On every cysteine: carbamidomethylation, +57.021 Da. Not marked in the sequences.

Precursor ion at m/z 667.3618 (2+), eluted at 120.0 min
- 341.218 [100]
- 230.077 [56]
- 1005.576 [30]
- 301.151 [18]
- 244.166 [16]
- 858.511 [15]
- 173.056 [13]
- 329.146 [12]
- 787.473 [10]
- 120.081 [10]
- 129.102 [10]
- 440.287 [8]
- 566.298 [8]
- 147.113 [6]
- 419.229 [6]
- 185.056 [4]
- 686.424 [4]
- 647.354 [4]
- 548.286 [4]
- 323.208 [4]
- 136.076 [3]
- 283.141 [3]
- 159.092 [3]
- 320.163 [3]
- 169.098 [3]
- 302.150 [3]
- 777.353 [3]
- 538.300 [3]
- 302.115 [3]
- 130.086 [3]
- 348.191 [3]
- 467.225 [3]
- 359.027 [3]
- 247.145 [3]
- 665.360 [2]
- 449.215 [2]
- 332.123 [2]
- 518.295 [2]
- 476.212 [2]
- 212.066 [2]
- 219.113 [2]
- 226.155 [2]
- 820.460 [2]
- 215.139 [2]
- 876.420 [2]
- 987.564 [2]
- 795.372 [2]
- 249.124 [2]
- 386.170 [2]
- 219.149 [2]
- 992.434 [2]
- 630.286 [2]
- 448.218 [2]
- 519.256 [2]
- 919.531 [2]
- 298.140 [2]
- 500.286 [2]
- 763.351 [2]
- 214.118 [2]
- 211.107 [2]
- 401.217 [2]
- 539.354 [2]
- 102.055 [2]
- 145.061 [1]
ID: DGGVFATFVVPPK
P(correct): 99%
Other contenders: none found
PTMs: none
Elemental formula: C64H96N14O17
Calculated monoisotopic mass: 1332.7078 Da
Share of listed intensity explained: 83%
Cleavages seen: 11 of 12
From protein: Mitochondrial escape protein 2 (YME2, P32843)
Position in protein: 137-149
Neutral mass: 1332.709 Da
Residues whose order the peaks leave open: D1-G2
Assigned peaks:
147.113 y1 +K
244.166 y2 +P
341.218 y3 +P
440.287 y4 +V
539.354 y5 +V
686.424 y6 +F
787.473 y7 +T
858.511 y8 +A
1005.576 y9 +F
173.056 b2 +DG
230.077 b3 +G
329.146 b4 +V
476.212 b5 +F
795.372 b8 +ATF
129.102 y1-H2O
130.086 y1-NH3
226.155 y2-H2O
323.208 y3-H2O
987.564 y9-H2O
212.066 b3-H2O
630.286 b7-H2O
777.353 b8-H2O
876.420 b9-H2O
145.061 a2
301.151 a4
448.218 a5
214.118 internal GGV
219.113 internal FA
219.149 internal VF-CO
247.145 internal VF
249.124 internal TF
302.150 internal FAT-H2O
320.163 internal FAT
348.191 internal TFV
419.229 internal VFAT
120.081 imm F

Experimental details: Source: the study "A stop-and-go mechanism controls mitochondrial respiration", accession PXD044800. The origin of the sample is Saccharomyces cerevisiae. Experimental condition: material: mitochondria. The peptides result from digestion with trypsin. The experiment used Orbitrap Exploris 480 as its mass spectrometer.